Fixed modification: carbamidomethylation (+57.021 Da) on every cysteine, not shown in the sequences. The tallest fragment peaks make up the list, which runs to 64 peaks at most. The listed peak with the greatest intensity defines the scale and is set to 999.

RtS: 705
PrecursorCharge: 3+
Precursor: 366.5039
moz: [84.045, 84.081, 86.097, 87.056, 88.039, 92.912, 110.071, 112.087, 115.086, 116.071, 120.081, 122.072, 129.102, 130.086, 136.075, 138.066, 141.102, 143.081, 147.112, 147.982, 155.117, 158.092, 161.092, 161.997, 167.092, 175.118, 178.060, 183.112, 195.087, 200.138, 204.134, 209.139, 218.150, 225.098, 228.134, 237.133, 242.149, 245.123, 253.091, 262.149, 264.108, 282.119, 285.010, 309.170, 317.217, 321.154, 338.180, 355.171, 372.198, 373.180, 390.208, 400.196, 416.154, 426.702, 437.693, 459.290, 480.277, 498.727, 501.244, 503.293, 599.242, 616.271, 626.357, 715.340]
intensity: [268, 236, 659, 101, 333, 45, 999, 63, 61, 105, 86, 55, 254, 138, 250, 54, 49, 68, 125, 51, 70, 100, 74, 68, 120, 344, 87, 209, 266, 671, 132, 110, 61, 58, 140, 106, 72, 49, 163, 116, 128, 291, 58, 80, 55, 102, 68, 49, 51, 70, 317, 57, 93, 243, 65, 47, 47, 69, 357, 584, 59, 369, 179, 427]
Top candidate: TSGHVDYYR - 0.99
PTMs: none
Calculated mass: 1096.4938 Da
Error: -3.5 ppm
Bonds covered: 7 of 8
From protein: Threonine--tRNA ligase (thrS, A0A0K2G831)
Protein positions: 305-313
Protein's organism: Nitrospira moscoviensis
Ions assigned: {"88.04": "imm D", "110.07": "imm H", "112.09": "imm R-NH3", "136.08": "imm Y", "158.09": "y1-NH3", "161.09": "a2", "175.12": "y1", "264.11": "int SGH-H2O", "282.12": "int SGH", "321.15": "y2-NH3", "338.18": "y2", "426.70": "y6^2", "498.73": "y8^2", "501.24": "y3", "599.24": "y4-NH3", "616.27": "y4", "715.34": "y5"}

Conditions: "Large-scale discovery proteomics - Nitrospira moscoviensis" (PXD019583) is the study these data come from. The specimen is from Nitrospira moscoviensis. The sample: run type: fraction series; strain: M-1; genome: NZ_CP011801.1; material: cells; medium: NOB mineral salts medium with nitrite; setting: membrane bioreactor, steady state; extract: soluble protein fraction, high pH reversed-phase fractionated; fraction: high pH fraction 8. Digest: trypsin. The instrument was Q Exactive.